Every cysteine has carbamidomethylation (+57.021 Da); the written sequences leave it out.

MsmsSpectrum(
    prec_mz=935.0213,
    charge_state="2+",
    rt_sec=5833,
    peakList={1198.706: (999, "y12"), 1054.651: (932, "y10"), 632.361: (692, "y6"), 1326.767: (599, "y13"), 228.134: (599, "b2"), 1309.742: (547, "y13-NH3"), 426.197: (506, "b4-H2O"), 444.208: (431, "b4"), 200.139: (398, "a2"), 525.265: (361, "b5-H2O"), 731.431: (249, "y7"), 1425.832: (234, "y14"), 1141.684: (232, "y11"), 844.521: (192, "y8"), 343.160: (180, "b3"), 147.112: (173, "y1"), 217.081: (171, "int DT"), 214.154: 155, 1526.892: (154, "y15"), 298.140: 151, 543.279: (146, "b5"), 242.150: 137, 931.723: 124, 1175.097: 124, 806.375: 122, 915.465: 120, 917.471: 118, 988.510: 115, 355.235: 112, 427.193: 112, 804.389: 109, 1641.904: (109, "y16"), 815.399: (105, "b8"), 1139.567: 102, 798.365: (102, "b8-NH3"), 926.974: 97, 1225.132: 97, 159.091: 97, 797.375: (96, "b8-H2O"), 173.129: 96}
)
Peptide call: NLDTVQGSPLLVGSDLLK
Assignment confidence: 99%
PTMs: none; Elemental formula: C82H141N21O28; Error: +1.4 ppm; Intensity explained: 80%; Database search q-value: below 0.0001; Protein match: Plexin-B2 (PLXNB2, G3X755); Neutral mass: 1868.028 Da

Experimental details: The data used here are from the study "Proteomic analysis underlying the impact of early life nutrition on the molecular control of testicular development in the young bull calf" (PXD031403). The biological source of the sample is Bos taurus. Experimental condition: material: testes parenchyma. Digestion enzyme: trypsin. Run on Q Exactive, fragmented with HCD.